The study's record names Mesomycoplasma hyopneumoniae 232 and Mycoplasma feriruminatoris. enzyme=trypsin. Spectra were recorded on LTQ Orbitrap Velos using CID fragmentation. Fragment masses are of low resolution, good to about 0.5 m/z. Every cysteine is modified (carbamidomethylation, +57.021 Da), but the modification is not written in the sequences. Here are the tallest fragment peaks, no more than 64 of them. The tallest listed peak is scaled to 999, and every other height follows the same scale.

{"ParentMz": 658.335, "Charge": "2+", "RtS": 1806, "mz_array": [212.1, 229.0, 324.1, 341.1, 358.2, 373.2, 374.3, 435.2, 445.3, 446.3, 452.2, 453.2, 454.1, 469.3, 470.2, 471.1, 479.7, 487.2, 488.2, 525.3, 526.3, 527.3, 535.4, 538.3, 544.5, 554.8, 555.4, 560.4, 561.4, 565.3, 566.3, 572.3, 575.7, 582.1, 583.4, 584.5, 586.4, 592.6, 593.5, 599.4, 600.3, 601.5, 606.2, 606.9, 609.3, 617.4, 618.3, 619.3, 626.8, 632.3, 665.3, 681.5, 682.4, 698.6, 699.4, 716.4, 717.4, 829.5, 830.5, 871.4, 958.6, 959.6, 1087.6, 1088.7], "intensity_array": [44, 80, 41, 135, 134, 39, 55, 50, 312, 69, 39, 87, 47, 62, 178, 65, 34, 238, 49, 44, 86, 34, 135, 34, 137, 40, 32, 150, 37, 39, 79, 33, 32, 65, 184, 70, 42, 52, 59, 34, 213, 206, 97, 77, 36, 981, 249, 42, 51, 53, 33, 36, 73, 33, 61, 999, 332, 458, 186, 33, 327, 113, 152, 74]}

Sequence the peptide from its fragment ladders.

The precursor m/z of 658.335 at charge 2+ translates to a neutral mass of 1314.655 Da.

In the y series, reading runs from the C-terminus and begins at water plus a proton (19.018):
y ion 374.3: +355.3 = an open gap
y ion 445.3: +71.0 = A
y ion 560.4: +115.1 = D
y ion 617.4: +57.0 = G
y ion 716.4: +99.0 = V
y ion 829.5: +113.1 = L/I
y ion 958.6: +129.1 = E
y ion 1087.6: +129.0 = E
Last y ion to MH+: 228.1 = a gap consistent with D + L/I, or E + V, or M + P, or N + N

Series: b; read from: N-terminus; start: a proton (1.007):
b2 229.0: +228.0 = a gap consistent with D + L/I, or E + V, or M + P, or N + N
b3 358.2: +129.2 = E
b4 487.2: +129.0 = E
b5 600.3: +113.1 = L/I
b ion 871.4: +271.1 = a gap consistent with D + R

Sequence with mass gaps: <gap 228.0>EELVGDA<gap 355.3>. L stands for leucine or isoleucine, which have the same mass.

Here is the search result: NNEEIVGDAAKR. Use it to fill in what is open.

228.0: NN, 228.086 by calculation
355.3: AKR, 355.233 by calculation
The peptide's calculated mass is 1314.653 Da.

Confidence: near certain, 99%
What each peak is:
* 212.1 = b2-NH3
* 229.0 = b2
* 341.1 = b3-NH3
* 358.2 = b3
* 374.3 = y3
* 445.3 = y4
* 446.3 = y4 isotope
* 469.3 = b4-H2O
* 470.2 = b4-NH3
* 471.1 = b4-NH3 isotope
* 487.2 = b4
* 488.2 = b4 isotope
* 535.4 = y10-H2O++
* 544.5 = y10++
* 560.4 = y5
* 561.4 = y5 isotope
* 572.3 = a5
* 583.4 = b5-NH3
* 584.5 = b5-NH3 isotope
* 599.4 = y6-H2O
* 600.3 = b5
* 617.4 = y6
* 618.3 = y6 isotope
* 681.5 = b6-H2O
* 682.4 = b6-NH3
* 716.4 = y7
* 717.4 = y7 isotope
* 829.5 = y8
* 830.5 = y8 isotope
* 871.4 = b8
* 958.6 = y9
* 959.6 = y9 isotope
* 1087.6 = y10
* 1088.7 = y10 isotope